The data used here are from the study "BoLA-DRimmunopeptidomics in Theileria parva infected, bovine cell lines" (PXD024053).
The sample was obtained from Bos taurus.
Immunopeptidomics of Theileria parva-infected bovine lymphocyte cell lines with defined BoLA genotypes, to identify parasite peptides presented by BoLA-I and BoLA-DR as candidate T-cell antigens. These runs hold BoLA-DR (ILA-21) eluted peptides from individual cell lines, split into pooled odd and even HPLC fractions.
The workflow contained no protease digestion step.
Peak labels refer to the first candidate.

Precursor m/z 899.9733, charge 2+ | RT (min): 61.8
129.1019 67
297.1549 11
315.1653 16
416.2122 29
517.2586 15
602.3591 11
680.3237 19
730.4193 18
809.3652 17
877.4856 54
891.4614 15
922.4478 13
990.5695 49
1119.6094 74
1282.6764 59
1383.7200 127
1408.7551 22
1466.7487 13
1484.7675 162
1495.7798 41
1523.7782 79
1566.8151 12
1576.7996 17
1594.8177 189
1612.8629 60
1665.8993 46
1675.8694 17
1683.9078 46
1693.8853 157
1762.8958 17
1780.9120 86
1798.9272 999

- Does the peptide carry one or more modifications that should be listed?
  No, nothing to report.

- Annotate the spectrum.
  y6 at 602.36, y7 +Q at 730.42, y8 +F at 877.49, y9 +I at 990.57, y10 +E at 1119.61, y11 +Y at 1282.68, y12 +T at 1383.72, y13 +T at 1484.77, y14 +K at 1612.86, y15 +A at 1683.91, b3 +DAK at 315.17, b4 +T at 416.21, b5 +T at 517.26, b6 +Y at 680.32, b7 +E at 809.37, b8 +I at 922.45, b13 at 1523.78, b14 +A at 1594.82, b15 +V at 1693.89, y13-H2O at 1466.75, y15-H2O at 1665.90, b3-H2O at 297.15, b14-H2O at 1576.80, b15-H2O at 1675.87, a13 at 1495.78, a14 at 1566.82, p-NH3^2 at 891.46, p at 1798.93

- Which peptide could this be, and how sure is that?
  DAKTTYEIFQRGLAVS
Match confidence: high, 99%
Also possible: none

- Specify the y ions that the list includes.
  y6, y7, y8, y9, y10, y11, y12, y13, y14 and y15.

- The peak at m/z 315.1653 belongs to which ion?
  The peak at m/z 315.1653 is the ion b3, which here means the first 3 residues (DAK), charge 1+.

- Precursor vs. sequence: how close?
  Theory gives m/z 899.9703; the error is then +3.3 ppm.

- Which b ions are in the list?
  b3, b4, b5, b6, b7, b8, b13, b14 and b15.